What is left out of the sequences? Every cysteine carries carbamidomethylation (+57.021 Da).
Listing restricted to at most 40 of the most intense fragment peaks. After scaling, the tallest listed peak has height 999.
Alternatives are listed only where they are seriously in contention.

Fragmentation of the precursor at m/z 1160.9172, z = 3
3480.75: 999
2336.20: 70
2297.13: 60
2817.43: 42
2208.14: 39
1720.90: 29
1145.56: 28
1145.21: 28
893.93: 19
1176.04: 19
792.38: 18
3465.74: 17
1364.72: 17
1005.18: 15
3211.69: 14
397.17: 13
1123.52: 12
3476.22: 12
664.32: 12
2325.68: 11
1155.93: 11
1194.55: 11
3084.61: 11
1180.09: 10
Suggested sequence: RPLEQQQPHHIPTSAPVYQQPQQQPVAQSY [uncertain]
Interpreted peaks:
3480.75: 999 p
2336.20: 70 b20
2297.13: 60 none
2817.43: 42 b24
2208.14: 39 b19
1720.90: 29 b15
1145.56: 28 y10
1145.21: 28 none
893.93: 19 none
1176.04: 19 none
792.38: 18 y7
3465.74: 17 none
1364.72: 17 b11
1005.18: 15 none
3211.69: 14 none
397.17: 13 y3
1123.52: 12 none
3476.22: 12 none
664.32: 12 y6
2325.68: 11 none
1155.93: 11 none
1194.55: 11 none
3084.61: 11 b27
1180.09: 10 none

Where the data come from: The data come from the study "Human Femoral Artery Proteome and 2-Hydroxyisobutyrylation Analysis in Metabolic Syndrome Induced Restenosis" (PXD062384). Taxon: Homo sapiens. The protease here was trypsin. For these measurements the instrument was timsTOF Pro. Multiply charged fragments may be listed at their singly charged m/z, since the data were charge-deconvoluted.